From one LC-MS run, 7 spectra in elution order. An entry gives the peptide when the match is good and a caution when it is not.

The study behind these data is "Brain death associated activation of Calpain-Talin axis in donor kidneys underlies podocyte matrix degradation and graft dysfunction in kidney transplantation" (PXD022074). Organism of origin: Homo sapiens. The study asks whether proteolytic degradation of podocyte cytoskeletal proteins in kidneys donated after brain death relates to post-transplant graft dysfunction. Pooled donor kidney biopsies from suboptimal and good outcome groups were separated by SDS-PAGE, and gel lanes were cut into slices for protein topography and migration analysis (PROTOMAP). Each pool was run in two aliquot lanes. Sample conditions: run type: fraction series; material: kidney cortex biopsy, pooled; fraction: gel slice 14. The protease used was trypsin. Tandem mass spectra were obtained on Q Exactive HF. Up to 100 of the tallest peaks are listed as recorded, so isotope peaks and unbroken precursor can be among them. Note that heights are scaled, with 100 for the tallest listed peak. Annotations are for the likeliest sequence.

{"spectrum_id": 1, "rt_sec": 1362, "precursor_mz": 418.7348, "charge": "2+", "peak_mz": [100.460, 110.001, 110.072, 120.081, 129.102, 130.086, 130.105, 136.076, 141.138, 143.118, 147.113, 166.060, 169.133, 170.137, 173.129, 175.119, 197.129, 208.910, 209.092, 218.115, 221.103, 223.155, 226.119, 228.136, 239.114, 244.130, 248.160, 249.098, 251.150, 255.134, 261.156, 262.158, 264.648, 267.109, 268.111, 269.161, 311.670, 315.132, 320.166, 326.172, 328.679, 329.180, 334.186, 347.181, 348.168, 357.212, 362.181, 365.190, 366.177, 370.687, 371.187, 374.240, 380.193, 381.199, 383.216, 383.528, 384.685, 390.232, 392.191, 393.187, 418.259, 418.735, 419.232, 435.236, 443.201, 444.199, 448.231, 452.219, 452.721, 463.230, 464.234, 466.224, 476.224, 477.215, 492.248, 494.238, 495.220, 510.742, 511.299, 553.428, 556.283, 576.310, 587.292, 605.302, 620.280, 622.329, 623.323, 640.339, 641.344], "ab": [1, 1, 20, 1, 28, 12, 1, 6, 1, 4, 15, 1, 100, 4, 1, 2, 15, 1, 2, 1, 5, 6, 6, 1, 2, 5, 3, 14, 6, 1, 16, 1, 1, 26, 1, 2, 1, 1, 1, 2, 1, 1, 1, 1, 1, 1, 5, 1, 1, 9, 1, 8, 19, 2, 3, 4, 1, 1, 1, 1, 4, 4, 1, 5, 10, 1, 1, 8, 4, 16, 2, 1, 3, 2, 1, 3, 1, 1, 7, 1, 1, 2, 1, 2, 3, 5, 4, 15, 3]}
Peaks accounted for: 147.11 is y1; 261.16 is y2; 374.24 is y3; 511.30 is y4; 640.34 is y5; 197.13 is b2; 326.17 is b3; 463.23 is b4; 576.31 is b5; 129.10 is y1-18; 130.09 is y1-17; 244.13 is y2-17; 357.21 is y3-17; 622.33 is y5-18; 311.67 is y5-18^2+; 169.13 is a2; 435.24 is a4; 418.74 is precursor^2+; 223.16 is internal HI-28; 228.14 is internal IN; 239.11 is internal EH-28; 249.10 is internal EH-18; 251.15 is internal HI; 267.11 is internal EH; 348.17 is internal VEH-18; 362.18 is internal EHI-18; 365.19 is internal HIN; 366.18 is internal VEH; 380.19 is internal EHI; 494.24 is internal EHIN; 110.07 is immonium H; 130.11 is y1-18 isotope; 170.14 is a2 isotope; 262.16 is y2 isotope; 268.11 is internal EH isotope; 381.20 is internal EHI isotope; 464.23 is b4 isotope; 641.34 is y5 isotope
Ranking:
1. (+26)-AVEHINK (0.80)

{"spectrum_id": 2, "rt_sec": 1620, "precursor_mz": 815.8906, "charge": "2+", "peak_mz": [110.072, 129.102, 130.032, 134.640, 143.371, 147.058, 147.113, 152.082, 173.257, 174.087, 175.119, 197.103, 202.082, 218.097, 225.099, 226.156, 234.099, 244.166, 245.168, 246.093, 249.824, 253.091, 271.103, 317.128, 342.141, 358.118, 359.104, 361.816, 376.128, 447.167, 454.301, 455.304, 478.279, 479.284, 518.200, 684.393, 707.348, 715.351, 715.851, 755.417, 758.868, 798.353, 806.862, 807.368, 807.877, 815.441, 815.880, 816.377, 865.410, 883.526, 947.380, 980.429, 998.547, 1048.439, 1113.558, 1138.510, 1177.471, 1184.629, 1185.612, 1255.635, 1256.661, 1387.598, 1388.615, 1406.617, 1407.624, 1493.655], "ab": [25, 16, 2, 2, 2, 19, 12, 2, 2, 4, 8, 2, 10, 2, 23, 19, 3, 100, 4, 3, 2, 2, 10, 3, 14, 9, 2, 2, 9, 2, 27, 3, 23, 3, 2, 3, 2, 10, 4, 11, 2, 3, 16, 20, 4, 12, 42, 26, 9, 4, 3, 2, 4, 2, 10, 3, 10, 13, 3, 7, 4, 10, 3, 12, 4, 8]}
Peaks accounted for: 147.11 is y1; 244.17 is y2; 454.30 is y4; 684.39 is y6; 755.42 is y7; 883.53 is y8; 998.55 is y9; 1113.56 is y10; 1184.63 is y11; 1255.64 is y12; 715.35 is y13^2+; 758.87 is y14^2+; 202.08 is b2; 376.13 is b3; 447.17 is b4; 518.20 is b5; 947.38 is b9; 1048.44 is b10; 1177.47 is b11; 1387.60 is b13; 129.10 is y1-18; 226.16 is y2-18; 358.12 is b3-18; 359.10 is b3-17; 174.09 is a2; 807.37 is precursor-17^2+; 317.13 is internal C(pam)AA; 245.17 is y2 isotope; 455.30 is y4 isotope; 715.85 is y13^2+ isotope; 807.88 is precursor-17^2+ isotope
Ranking:
1. NSC(pam)AADDKATEPLPK (0.90)
Bonds covered: 13 of 14 | Protein match: Glycine amidinotransferase, mitochondrial (GATM, P50440) | Organism: Homo sapiens | Order not shown by the fragments: P12-L13

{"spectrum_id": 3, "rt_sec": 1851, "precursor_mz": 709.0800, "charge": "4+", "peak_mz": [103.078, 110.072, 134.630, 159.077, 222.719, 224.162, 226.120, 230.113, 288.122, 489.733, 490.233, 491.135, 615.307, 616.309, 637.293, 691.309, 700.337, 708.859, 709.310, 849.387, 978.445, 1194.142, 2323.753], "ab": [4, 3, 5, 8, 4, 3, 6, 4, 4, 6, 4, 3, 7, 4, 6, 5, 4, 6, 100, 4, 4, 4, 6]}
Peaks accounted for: 615.31 is y6; 978.45 is y9; 489.73 is y9^2+; 159.08 is b2; 288.12 is b3; 110.07 is immonium H; 490.23 is y9^2+ isotope; 616.31 is y6 isotope
Ranking:
1. TGEPQSDQQMRQEEPLPEHPQDGAK as its M+1 isotope (0.55)

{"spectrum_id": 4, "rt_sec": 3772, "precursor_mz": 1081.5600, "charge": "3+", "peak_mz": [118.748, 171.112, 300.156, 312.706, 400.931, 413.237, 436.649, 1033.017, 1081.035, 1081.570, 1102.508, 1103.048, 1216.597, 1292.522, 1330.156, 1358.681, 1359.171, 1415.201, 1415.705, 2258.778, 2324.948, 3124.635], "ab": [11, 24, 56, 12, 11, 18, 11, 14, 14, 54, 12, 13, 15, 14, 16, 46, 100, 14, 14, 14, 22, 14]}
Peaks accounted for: 1103.05 is y18^2+; 1216.60 is y20^2+; 1359.17 is y23^2+; 171.11 is b2; 300.16 is b3; 413.24 is b4
Ranking:
1. AVELLGDIVQN(deam)C(cam)SLEDSQIEKERDVILR (0.25)
2. AVELLGDIVQNC(cam)SLEDSQIEKERDVILR as its M+1 isotope (0.15)
3. AVELLGDIVQNC(cam)SLEDSQ(deam)IEKERDVILR (0.10)

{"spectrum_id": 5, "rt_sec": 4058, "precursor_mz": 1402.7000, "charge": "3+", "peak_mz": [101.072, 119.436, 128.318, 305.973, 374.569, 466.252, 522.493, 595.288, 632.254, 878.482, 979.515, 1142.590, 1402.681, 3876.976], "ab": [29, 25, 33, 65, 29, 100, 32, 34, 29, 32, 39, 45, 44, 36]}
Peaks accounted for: 466.25 is y4; 595.29 is y5; 878.48 is y8; 979.52 is y9; 1142.59 is y10; 101.07 is immonium Q
Ranking:
1. ALQAYKLDPQC(cam)WGVNVQPYSGSPANFAVYTALVEPHGR as its M+2 isotope (0.45)
2. ALQAYKLDPQC(cam)WGVN(deam)VQPYSGSPANFAVYTALVEPHGR as its M+1 isotope (0.05)
3. ALQAYKLDPQC(cam)WGVNVQPYSGSPAN(deam)FAVYTALVEPHGR as its M+1 isotope (0.05)
A deamidated peptide is hard to tell from a heavier isotope of the unmodified one.

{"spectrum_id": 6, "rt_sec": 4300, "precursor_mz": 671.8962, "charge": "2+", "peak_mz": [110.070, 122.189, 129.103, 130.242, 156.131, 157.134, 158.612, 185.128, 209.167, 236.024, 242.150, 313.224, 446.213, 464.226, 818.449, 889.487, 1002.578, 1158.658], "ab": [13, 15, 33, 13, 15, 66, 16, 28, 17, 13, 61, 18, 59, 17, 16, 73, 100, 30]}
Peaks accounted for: 464.23 is y3; 818.45 is y6; 889.49 is y7; 1002.58 is y8; 1158.66 is y10; 185.13 is b2; 242.15 is b3; 446.21 is y3-18; 157.13 is a2
Ranking:
1. ALGVLAQLIW(ox)SR (0.70)

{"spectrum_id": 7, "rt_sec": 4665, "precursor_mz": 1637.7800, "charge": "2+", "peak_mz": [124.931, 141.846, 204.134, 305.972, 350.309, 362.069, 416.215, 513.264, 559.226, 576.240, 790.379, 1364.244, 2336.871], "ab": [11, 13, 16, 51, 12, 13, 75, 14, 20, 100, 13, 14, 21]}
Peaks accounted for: 204.13 is y2; 416.22 is y4; 576.24 is y5; 559.23 is y5-17
Ranking:
1. NYDGDVQSDILAQGFGSLGLM(ox)TSVLVC(cam)PDGK as its M+2 isotope (0.50)